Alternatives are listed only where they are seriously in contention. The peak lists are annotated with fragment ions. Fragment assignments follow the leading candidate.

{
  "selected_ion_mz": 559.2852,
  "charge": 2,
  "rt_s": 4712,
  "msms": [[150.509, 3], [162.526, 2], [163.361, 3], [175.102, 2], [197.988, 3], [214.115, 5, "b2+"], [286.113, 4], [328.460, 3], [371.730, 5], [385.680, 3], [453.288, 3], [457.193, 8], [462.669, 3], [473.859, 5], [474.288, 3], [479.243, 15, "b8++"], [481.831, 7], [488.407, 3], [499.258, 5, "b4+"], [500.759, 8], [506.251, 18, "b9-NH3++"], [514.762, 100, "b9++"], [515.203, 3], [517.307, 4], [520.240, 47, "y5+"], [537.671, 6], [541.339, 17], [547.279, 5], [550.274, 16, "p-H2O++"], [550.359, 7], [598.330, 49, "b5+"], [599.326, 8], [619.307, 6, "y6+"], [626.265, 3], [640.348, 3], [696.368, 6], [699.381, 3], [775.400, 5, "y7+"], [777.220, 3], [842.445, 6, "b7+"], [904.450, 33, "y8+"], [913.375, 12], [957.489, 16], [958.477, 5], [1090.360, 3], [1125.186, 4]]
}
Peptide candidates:
- NVERVPFDAA	firm
Elemental formula: C49H76N14O16
Theoretical neutral mass: 1116.5564 Da
Mass error: -0.5 ppm
Backbone bonds with an ion: 7 of 9
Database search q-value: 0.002
Stretches of unproven order: N1-V2, P6-F7

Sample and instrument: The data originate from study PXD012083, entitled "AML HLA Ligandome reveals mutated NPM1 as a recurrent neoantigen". The sample was sourced from Homo sapiens. The study profiles HLA class I and class II (HLA-DR) ligandomes of primary acute myeloid leukemia tumor samples and two AML cell lines to look for endogenous neoantigens from recurrent shared mutations such as NPM1. Thirteen patient PBMC samples were each measured three times with complementary acquisition methods on an Orbitrap Elite, and the cell lines were measured on a Fusion Lumos. These peptides were analyzed without prior protease digestion. Fragmentation = CID.